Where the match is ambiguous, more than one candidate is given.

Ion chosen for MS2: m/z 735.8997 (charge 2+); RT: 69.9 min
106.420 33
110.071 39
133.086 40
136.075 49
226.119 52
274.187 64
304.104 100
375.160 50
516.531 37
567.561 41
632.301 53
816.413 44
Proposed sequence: GSVIQK(+42.01)ALGGEDVR (0.60); or something else (0.40)
Measured neutral mass: 1469.785 Da
Fragment ions:
| m/z | ion |
|---|---|
| 274.187 | y2 |
| 632.301 | y6 |
| 816.413 | y8 |
| 226.119 | b3-18 |

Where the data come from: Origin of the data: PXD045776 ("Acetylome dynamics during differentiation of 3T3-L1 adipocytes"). Taxonomy: Mus musculus. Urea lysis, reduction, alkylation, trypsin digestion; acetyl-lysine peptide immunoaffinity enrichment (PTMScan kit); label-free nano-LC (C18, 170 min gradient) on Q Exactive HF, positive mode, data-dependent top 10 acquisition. Sample conditions: strain: 3T3-L1; material: differentiating adipocyte cells; extract: acetyl-lysine peptide immunoaffinity enrichment. Proteolysis was carried out with trypsin. The measurements were made on Q Exactive HF.